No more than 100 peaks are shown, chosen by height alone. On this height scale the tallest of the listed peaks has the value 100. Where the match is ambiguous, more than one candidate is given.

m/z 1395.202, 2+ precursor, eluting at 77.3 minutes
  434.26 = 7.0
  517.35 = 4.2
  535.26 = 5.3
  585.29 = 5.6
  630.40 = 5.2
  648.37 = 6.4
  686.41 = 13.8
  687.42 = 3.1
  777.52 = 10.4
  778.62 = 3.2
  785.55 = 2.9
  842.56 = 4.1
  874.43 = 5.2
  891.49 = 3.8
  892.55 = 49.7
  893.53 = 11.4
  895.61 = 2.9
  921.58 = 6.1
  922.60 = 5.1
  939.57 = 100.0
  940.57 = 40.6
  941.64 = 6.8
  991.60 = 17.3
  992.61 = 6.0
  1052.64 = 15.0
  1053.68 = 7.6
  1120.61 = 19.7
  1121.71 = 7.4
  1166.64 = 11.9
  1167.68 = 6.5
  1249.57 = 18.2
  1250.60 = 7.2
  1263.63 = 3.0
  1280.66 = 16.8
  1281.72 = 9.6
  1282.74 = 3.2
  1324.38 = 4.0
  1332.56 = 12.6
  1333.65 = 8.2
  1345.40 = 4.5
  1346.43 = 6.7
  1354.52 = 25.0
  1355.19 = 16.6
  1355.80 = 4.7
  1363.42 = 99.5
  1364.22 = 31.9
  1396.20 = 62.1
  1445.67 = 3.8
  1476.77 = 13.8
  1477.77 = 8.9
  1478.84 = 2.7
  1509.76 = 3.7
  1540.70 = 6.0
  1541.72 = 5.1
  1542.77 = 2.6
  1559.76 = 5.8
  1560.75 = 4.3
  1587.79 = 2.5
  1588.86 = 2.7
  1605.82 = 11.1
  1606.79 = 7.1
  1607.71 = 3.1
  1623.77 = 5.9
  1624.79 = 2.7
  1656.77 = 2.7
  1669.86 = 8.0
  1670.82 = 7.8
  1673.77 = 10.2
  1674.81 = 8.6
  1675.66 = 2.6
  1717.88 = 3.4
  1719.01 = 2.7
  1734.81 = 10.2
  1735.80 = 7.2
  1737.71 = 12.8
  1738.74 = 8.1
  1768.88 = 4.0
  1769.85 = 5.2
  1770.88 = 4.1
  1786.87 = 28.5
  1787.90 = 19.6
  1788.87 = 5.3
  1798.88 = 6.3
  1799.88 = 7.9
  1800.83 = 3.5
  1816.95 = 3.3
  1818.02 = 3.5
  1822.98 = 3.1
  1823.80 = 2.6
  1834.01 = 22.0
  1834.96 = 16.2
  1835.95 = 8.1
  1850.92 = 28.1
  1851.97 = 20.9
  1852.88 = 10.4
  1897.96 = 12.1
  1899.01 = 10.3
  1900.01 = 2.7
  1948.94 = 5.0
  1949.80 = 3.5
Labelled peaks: y5 585.29, y6 +T 686.41, y7 +V 785.55, y8 +G 842.56, y9 +P 939.57, y10 +L 1052.64, y11 +N 1166.64, y12 +N 1280.66, y15 +EM[+15.9949]L 1669.86, y16 +E 1798.88, y17 +V 1897.96, b1 +[+304.2054]-E 434.26, b2 +T 535.26, b3 +I 648.37, b4 +E 777.52, b5 +D 892.55, b6 +V 991.60, b7 +E 1120.61, b8 +E 1249.57, b10 +M[+15.9949]L 1509.76, b11 +N 1623.77, b12 +N 1737.71, b13 +L 1850.92, y9-H2O 921.58, y12-NH3 1263.63, b2-H2O 517.35, b3-H2O 630.40, b5-H2O 874.43, b11-H2O 1605.82, a13 1822.98, y6 13C 687.42, b4 13C 778.62, b5 13C 893.53, y9 13C 940.57, b6 13C 992.61, y10 13C 1053.68, b7 13C 1121.71, y11 13C 1167.68, b8 13C 1250.60, y12 13C 1281.72, b11 13C 1624.79, y15 13C 1670.82, b12 13C 1738.74, y16 13C 1799.88, b13 13C 1851.97, y17 13C 1899.01
Candidate: [+304.2054]-ETIEDVEEM[+15.9949]LNNLPGVTSVHSR (confidence 99%)
Modified residues: an iTRAQ 8-plex tag on the N-terminus and oxidation on M9
Monoisotopic mass: 2788.3856 Da
Matched intensity: 51%
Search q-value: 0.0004
Source protein: 26S proteasome non-ATPase regulatory subunit 13 (Psmd13, B0BN93)
Position in protein: 133-154
Neutral mass: 2788.389 Da

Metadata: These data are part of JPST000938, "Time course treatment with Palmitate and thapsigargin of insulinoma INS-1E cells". The specimen is from Rattus rattus. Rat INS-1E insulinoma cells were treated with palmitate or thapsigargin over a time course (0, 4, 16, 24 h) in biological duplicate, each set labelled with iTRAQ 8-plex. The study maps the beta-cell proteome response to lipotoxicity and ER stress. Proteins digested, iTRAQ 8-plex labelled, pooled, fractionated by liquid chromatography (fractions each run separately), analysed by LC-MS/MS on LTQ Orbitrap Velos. Sample details: material: INS-1E insulinoma cells; strain: INS-1E. The protease here was trypsin. Instrument: LTQ Orbitrap Velos; fragmentation: CID. Fragment tolerance: 0.5 m/z.